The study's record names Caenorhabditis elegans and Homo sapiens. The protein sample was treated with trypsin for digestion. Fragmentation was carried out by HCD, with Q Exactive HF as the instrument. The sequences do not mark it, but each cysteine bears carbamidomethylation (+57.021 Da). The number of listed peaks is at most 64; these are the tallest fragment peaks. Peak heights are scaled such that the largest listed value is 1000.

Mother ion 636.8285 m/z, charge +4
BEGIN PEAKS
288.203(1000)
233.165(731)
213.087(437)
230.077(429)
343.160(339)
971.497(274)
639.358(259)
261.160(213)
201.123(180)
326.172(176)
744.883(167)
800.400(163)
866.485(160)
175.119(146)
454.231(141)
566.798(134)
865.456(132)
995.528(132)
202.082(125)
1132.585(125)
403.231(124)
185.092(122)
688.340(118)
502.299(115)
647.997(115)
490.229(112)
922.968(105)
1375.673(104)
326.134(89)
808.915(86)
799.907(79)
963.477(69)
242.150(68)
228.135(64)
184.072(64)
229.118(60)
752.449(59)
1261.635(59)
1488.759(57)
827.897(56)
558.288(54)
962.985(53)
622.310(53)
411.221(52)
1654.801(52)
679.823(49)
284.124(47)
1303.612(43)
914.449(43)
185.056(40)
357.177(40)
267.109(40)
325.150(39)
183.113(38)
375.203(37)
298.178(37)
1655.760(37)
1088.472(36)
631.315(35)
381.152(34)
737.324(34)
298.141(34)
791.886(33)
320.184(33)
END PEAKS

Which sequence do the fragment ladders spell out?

Given a precursor m/z of 636.8285 and a charge of 4+, the neutral mass equals 2543.285 Da.

y series, reading in from the C-terminus, initial value water plus a proton (19.018):
y1 175.119: +156.101 = R
y2 288.203: +113.084 = L/I
y3 403.231: +115.028 = D
y4 502.299: +99.068 = V
y5 639.358: +137.059 = H
y6 752.449: +113.091 = L/I
y7 866.485: +114.036 = N
y8 995.528: +129.043 = E
y9 1132.585: +137.057 = H
y10 1261.635: +129.050 = E
y11 1375.673: +114.038 = N
y12 1488.759: +113.086 = L/I
Spacing between the final y ion and MH+: 1055.53 = an unassigned stretch

b ions in order from the N-terminus, measured from a proton (1.007):
b2 261.160: +260.153 = a gap (could be F + L/I, in either order)
b3 375.203: +114.043 = N
b4 490.229: +115.026 = D

Between the cleavages of b 490.229 and y 1488.759, by the precursor mass: 566.31 = an unassigned stretch

Sequence with mass gaps: {260.153}ND{566.31}LNEHENLHVDLR. Any L could be I.

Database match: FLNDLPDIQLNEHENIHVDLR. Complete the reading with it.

FL weighs 260.152, for the gap of 260.153.
LPDIQ weighs 566.306, for the gap of 566.31.
Whole peptide: calculated 2543.277 Da, measured 2543.285.

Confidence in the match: 0.99
Labelled peaks: 175.119 = y1; 185.092 = int PD-CO; 201.123 = int DL-CO; 202.082 = int ND-CO; 213.087 = int PD; 228.135 = int LN; 229.118 = int DL; 230.077 = int ND; 233.165 = a2; 242.150 = int IQ; 261.160 = b2; 267.109 = int EH; 288.203 = y2; 320.184 = y5 2+; 326.172 = int DLP; 343.160 = int LND; 357.177 = int DIQ; 375.203 = b3; 381.152 = int NEH; 403.231 = y3; 454.231 = int PDIQ; 490.229 = b4; 502.299 = y4; 558.288 = y9-NH3 2+; 566.798 = y9 2+; 622.310 = y10-H2O 2+; 631.315 = y10 2+; 639.358 = y5; 647.997 = y16 3+; 679.823 = y11-NH3 2+; 688.340 = y11 2+; 744.883 = y12 2+; 752.449 = y6; 799.907 = y13-H2O 2+; 800.400 = y13-NH3 2+; 808.915 = y13 2+; 865.456 = y14 2+; 866.485 = y7; 914.449 = y15-NH3 2+; 922.968 = y15 2+; 962.985 = y16-NH3 2+; 971.497 = y16 2+; 995.528 = y8; 1132.585 = y9; 1261.635 = y10; 1375.673 = y11; 1488.759 = y12